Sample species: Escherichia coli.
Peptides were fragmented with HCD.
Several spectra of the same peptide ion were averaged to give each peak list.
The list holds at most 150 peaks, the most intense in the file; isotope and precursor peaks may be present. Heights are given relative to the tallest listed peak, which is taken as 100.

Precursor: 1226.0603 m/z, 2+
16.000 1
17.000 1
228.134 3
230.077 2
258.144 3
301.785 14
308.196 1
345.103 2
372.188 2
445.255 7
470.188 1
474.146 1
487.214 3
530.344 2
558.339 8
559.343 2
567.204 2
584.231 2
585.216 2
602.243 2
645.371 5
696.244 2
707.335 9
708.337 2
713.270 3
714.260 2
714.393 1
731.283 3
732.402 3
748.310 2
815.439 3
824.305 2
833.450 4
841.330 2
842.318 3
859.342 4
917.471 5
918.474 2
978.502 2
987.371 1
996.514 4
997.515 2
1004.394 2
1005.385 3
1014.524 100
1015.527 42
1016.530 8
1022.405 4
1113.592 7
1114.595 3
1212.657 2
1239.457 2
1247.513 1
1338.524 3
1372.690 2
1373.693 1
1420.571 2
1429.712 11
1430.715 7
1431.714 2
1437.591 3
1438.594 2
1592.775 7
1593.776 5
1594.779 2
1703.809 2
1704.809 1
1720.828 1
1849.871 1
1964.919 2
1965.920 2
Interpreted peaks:
y6 707.335
y8 917.471
y9 1014.524
y10 1113.592
y11 1212.657
y12 1372.690
y13 1429.712
y14 1592.775
y15 1720.828
y16 1849.871
y17 1964.919
b3 258.144
b4 372.188
b5 487.214
b6 602.243
b7 731.283
b8 859.342
b9 1022.405
b11 1239.457
b12 1338.524
b13 1437.591
y9-H2O 996.514
y15-NH3 1703.809
b5-NH3 470.188
b6-H2O 584.231
b6-NH3 585.216
b7-H2O 713.270
b7-NH3 714.260
b8-H2O 841.330
b8-NH3 842.318
b9-H2O 1004.394
b9-NH3 1005.385
b13-NH3 1420.571
internal LN 228.134
internal ND 230.077
internal PPI 308.196
internal NDD 345.103
internal PPIH 445.255
internal NDDE 474.146
internal PPIHL 558.339
internal PPIHLS 645.371
internal PPIHL 13C 559.343
y6 13C 708.337
y8 13C 918.474
y9-H2O 13C 997.515
y9 13C 1015.527
y9 13C2 1016.530
y10 13C 1114.595
y12 13C 1373.693
y13 13C 1430.715
y13 13C2 1431.714
b13 13C 1438.594
y14 13C 1593.776
y14 13C2 1594.779
y15-NH3 13C 1704.809
y17 13C 1965.920
Top candidate: SGLNDDEQYGC[Carbamidomethyl]VVPPIHLSSTY
Match confidence: very high
Also possible: none
Elemental formula: C106H159N27O38S
From protein: Cystathionine gamma-synthase (metB, P00935)
Location: 12-33
Residues whose order the peaks leave open: S1-L3, P15-I16, H17-Y22